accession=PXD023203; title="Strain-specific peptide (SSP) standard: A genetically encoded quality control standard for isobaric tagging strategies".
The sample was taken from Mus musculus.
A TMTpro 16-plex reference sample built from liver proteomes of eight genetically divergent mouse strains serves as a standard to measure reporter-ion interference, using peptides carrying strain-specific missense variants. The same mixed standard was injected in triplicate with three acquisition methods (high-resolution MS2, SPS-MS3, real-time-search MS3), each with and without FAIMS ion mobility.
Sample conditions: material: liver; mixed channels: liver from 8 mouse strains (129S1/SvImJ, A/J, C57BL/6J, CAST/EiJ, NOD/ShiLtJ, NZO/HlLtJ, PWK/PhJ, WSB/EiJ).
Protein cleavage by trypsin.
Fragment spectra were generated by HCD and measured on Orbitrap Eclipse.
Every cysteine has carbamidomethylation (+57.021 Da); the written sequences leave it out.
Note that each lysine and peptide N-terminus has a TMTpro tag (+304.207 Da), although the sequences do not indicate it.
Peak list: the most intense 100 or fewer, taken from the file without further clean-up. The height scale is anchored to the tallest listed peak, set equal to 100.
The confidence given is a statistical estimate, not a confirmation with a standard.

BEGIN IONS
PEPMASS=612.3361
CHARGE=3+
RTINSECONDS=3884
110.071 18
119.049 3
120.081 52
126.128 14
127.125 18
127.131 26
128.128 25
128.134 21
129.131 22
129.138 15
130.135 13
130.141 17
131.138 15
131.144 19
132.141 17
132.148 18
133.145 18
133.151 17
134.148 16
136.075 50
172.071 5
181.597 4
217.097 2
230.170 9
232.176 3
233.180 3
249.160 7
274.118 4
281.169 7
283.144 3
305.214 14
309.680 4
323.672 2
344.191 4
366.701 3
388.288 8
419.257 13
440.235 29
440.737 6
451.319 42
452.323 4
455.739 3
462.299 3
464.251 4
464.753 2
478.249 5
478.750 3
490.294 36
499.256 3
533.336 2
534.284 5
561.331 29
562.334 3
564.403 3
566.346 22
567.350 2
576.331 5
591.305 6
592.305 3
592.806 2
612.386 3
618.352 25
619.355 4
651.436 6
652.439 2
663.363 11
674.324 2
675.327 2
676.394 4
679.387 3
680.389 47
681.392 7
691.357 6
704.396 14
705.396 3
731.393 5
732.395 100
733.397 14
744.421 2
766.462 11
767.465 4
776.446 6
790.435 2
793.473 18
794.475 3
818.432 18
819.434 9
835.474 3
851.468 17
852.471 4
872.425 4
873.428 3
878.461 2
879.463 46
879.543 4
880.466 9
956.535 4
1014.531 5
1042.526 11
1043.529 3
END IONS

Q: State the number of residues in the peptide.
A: Residue count: 11.

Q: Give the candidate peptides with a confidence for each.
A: NAAGNFYINDK
P(correct): 0.99

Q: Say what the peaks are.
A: immonium F at 120.081 | reporter at 126.128 | reporter at 127.125 | reporter at 127.131 | reporter at 128.128 | reporter at 128.134 | reporter at 129.131 | reporter at 129.138 | reporter at 130.135 | reporter at 130.141 | reporter at 131.138 | reporter at 131.144 | reporter at 132.141 | reporter at 132.148 | reporter at 133.145 | reporter at 133.151 | reporter at 134.148 | immonium Y at 136.075 | internal GN at 172.071 | intact tag at 305.214 | b1 at 419.257 | y1 at 451.319 | y1+i at 452.323 | a2 at 462.299 | b2 at 490.294 | a3 at 533.336 | b3 at 561.331 | b3+i at 562.334 | y2 at 566.346 | y2+i at 567.350 | b4 at 618.352 | b4+i at 619.355 | y3-NH3 at 663.363 | y3 at 680.389 | y3+i at 681.392 | a5 at 704.396 | a5+i at 705.396 | b5 at 732.395 | b5+i at 733.397 | y4-NH3 at 776.446 | y4 at 793.473 | y4+i at 794.475 | a6 at 851.468 | a6+i at 852.471 | b6 at 879.463 | b6+i at 880.466 | y5 at 956.535 | a7 at 1014.531 | b7 at 1042.526 | b7+i at 1043.529

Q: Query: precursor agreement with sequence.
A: The deviation from the calculated m/z of 612.3363 is -0.3 ppm.

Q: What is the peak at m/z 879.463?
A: The peak at m/z 879.463 is b6: the first 6 residues (NAAGNF), charge 1+.

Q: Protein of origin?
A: Delta-1-pyrroline-5-carboxylate dehydrogenase, mitochondrial (Aldh4a1, Q8CHT0), residues 498 to 508.